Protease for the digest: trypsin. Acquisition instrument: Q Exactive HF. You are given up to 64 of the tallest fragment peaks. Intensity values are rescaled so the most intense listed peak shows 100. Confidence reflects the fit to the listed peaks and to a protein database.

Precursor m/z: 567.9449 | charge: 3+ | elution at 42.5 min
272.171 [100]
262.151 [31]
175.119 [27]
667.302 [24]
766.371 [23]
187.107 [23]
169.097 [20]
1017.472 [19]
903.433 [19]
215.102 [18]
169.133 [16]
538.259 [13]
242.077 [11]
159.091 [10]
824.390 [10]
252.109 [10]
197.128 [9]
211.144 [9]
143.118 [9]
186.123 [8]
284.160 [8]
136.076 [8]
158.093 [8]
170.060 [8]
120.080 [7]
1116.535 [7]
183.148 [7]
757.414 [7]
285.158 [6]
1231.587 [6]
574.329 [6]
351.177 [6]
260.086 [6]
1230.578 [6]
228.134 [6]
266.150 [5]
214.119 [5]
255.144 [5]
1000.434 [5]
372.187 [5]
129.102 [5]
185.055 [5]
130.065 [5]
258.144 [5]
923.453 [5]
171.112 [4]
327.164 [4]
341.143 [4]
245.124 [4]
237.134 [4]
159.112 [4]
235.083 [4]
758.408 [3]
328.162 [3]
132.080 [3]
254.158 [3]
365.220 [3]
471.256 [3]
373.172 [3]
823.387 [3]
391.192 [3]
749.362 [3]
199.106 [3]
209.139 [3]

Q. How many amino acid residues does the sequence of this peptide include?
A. Peptide length = 15 residues.

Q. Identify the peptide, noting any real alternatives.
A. VDSGINVNHVEFESR (0.99)

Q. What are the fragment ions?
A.
y1: 175.119
y2: 262.151
y3: 391.192
y4: 538.259
y5: 667.302
y6: 766.371
y7: 903.433
y8: 1017.472
y9: 1116.535
y10: 1230.578
b2: 215.102
y1-NH3: 158.093
y2-NH3: 245.124
b4-H2O: 341.143
a2: 187.107
internal DSG-H2O: 242.077
internal SGI: 258.144
internal DSG: 260.086
internal NVN: 328.162
internal VNH: 351.177
internal SGIN: 372.187
internal DSGI: 373.172
Imm-F: 120.080
y10 isotope: 1231.587

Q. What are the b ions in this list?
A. b2.

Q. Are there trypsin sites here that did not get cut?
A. Zero missed sites.